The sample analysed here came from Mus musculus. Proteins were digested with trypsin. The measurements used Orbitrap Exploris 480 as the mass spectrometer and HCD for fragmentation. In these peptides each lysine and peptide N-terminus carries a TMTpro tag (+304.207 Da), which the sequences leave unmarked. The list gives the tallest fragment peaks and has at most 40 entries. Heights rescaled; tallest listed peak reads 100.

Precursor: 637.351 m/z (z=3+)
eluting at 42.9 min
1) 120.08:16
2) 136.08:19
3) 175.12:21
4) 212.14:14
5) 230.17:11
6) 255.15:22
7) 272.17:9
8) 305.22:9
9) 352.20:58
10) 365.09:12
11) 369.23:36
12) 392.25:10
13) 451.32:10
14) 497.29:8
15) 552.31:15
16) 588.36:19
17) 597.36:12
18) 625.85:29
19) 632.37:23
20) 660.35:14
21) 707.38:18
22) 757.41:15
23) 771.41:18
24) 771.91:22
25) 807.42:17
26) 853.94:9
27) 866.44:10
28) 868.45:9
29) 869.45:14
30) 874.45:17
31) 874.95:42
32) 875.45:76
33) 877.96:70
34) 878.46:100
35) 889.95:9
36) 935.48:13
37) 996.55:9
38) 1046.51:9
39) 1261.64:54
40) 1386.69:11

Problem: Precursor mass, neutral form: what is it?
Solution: It is 1909.031 Da, since (m/z − 1.00728) × 3 gives that value.

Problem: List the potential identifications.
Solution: STRPTQQFYQPPR
Est. probability: 99%
Lower-ranked matches: none

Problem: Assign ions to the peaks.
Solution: immonium F 120.08, immonium Y 136.08, y1 175.12, y2-NH3 255.15, y2 272.17, cleaved tag 305.22, y3-NH3 352.20, y3 369.23, b1 392.25, y4 497.29, b7 2+ 552.31, b8 2+ 625.85, b3-NH3 632.37, y5 660.35, b9 2+ 707.38, b10 2+ 771.41, b10 2+ iso1 771.91, y6 807.42, y7 935.48, y8-NH3 1046.51, y10 1261.64